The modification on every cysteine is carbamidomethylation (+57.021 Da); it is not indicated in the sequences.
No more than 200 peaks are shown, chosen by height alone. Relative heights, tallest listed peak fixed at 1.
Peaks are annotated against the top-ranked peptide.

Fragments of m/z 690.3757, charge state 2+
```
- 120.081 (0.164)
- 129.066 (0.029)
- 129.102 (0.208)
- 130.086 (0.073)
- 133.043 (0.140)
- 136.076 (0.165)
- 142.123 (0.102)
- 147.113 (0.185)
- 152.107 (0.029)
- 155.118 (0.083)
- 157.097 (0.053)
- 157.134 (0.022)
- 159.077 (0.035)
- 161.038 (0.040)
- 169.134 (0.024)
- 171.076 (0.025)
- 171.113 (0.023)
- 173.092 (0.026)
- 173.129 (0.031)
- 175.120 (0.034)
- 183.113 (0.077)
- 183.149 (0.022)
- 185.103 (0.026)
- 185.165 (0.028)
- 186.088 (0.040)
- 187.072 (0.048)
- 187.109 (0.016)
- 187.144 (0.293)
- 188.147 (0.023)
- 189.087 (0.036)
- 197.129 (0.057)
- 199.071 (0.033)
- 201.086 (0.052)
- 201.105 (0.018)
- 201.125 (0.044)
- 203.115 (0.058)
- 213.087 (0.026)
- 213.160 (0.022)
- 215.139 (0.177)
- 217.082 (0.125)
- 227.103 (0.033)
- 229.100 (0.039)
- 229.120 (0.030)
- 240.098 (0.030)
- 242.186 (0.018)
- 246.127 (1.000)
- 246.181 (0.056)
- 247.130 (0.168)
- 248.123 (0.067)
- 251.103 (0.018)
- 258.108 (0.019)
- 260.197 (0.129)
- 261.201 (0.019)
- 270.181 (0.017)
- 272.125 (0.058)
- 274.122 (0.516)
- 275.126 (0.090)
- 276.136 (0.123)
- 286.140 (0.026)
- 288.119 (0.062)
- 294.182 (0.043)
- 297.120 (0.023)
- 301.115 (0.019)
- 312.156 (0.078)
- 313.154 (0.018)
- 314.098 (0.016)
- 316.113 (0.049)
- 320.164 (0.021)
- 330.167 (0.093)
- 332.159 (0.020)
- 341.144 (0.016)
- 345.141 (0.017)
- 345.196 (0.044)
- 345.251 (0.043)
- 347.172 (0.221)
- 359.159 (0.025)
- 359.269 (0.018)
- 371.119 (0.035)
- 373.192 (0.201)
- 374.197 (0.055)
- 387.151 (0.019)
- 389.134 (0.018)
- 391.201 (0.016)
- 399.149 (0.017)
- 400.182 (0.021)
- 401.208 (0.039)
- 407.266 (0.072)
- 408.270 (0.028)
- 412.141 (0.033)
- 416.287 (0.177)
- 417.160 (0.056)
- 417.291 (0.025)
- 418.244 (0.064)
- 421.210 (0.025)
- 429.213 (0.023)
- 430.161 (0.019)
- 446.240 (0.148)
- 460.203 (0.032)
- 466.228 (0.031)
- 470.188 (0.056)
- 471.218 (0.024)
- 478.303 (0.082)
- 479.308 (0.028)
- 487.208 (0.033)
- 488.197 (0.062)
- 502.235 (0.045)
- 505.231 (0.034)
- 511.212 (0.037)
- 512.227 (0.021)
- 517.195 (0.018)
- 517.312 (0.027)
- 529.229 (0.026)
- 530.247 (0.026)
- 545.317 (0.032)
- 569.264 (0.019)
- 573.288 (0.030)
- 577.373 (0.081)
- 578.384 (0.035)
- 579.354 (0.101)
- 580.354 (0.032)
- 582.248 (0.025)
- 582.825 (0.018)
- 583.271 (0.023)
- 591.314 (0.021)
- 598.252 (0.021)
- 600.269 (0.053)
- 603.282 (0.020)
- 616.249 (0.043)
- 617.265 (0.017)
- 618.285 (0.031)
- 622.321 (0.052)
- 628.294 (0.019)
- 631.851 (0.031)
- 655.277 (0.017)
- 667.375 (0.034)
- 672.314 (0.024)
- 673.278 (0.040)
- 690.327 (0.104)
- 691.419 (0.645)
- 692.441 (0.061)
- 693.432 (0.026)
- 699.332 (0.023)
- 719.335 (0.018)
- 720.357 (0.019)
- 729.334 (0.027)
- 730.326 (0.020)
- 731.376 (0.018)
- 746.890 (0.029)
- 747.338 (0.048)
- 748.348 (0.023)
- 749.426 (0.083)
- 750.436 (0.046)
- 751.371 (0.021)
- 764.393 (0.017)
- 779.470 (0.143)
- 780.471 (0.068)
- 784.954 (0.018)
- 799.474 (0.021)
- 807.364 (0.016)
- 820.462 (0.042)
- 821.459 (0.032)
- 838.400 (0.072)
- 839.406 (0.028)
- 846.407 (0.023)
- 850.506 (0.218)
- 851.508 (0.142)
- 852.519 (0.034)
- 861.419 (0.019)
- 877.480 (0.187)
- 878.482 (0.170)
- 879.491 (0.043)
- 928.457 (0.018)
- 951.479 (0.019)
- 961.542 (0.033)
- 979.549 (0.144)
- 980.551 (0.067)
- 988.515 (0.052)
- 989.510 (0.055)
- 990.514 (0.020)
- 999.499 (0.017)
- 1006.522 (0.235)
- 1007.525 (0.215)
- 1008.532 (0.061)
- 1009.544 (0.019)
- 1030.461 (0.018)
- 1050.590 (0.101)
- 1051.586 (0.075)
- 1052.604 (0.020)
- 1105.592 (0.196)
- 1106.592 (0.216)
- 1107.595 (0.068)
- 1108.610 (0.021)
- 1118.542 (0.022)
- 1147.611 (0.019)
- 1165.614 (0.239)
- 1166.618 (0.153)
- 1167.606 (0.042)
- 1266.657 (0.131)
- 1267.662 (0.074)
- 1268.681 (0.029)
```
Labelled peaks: 129.102: y1-H2O, 130.086: y1-NH3, 136.076: imm(Y), 147.113: y1, 187.144: a2, 188.147: a2+i, 197.129: b2-H2O, 215.139: b2, 242.186: y2-H2O, 260.197: y2, 261.201: y2+i, 270.181: internal GVL, 272.125: internal AEA, 288.119: internal TDA, 312.156: b3-H2O, 316.113: internal DAE, 320.164: internal YGV, 330.167: b3, 359.159: internal AEAS, 359.269: y3, 387.151: internal DAEA, 401.208: b4, 416.287: y4, 417.160: internal TDAE, 417.291: y4+i, 421.210: internal SLYG, 530.247: b5, 579.354: y5, 580.354: y5+i, 583.271: b6-H2O, 692.441: y6, 779.470: y7, 780.471: y7+i, 850.506: y8, 851.508: y8+i, 961.542: y9-H2O, 979.549: y9, 980.551: y9+i, 1050.590: y10, 1051.586: y10+i, 1147.611: y11-H2O, 1165.614: y11, 1166.618: y11+i, 1266.657: y12, 1267.662: y12+i
Interpretation: ITDAEASLYGVLK (almost certain, 99%)
Molecular formula: C62H102N14O21
Monoisotopic mass: 1378.7344 Da
Mass error: +1.8 ppm
Share of listed intensity explained: 30%
Bonds covered: 12 of 12
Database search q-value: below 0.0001
Species: Dicentrarchus labrax
Neutral mass: 1378.737 Da
Stretches of unproven order: none
Further peaks fit a co-eluting peptide: CLVEGAGDVAFIK (2+), giving 274.122: b2, 373.192: b3, 407.266: y3, 478.303: y4, 502.235: b4, 577.373: y5, 749.426: y7, 820.462: y8, 877.480: y9, 1006.522: y10, 1105.592: y11

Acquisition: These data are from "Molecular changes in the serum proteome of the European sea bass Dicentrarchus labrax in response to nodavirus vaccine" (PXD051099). The sample is from Dicentrarchus labrax. The sample: material: blood serum. Protein digestion was performed with trypsin. Instrument: Orbitrap Exploris 480.